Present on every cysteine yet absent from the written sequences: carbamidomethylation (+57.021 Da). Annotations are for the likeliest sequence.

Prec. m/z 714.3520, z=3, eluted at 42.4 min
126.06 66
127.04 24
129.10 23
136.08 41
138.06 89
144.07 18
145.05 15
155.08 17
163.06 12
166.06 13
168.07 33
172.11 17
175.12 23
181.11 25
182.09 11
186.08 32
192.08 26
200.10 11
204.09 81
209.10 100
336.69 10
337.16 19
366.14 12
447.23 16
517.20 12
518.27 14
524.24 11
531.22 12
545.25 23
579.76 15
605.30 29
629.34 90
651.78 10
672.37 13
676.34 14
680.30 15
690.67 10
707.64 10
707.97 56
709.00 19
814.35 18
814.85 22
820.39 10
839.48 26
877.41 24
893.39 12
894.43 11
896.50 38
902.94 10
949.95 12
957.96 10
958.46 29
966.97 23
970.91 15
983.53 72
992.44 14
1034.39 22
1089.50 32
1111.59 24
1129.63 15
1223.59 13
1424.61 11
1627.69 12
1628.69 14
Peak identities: y1 +R 175.12, y7 629.34, y9 +PI 839.48, y10 +G 896.50, y11 +S 983.53, y12 +Q 1111.59, y18^2+ 902.94, y19^2+ +Q 966.97, y20^3+ +H 690.67, b2 +AH 209.10, b3 +Q 337.16, b8 893.39, b10^2+ +HQ 579.76, b12^2+ +SG 651.78, y18-17^2+ 894.43, y19-18^2+ 957.96, y19-17^2+ 958.46, a2 181.11
Hits:
#1 AHQQNAENHQSGPIPGGSGVR: 90%
Chemical formula: C87H137N33O31
Monoisotopic mass: 2140.0158 Da
Precursor error: +8.6 ppm
Bonds covered: 10 of 20
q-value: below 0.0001

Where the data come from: In terms of species, the sample is from Bombyx mori. Experimental condition: extract: HILIC glycopeptide enrichment, trypsin in-solution digest. Proteins were digested with trypsin. Acquisition: HCD on Q Exactive HF.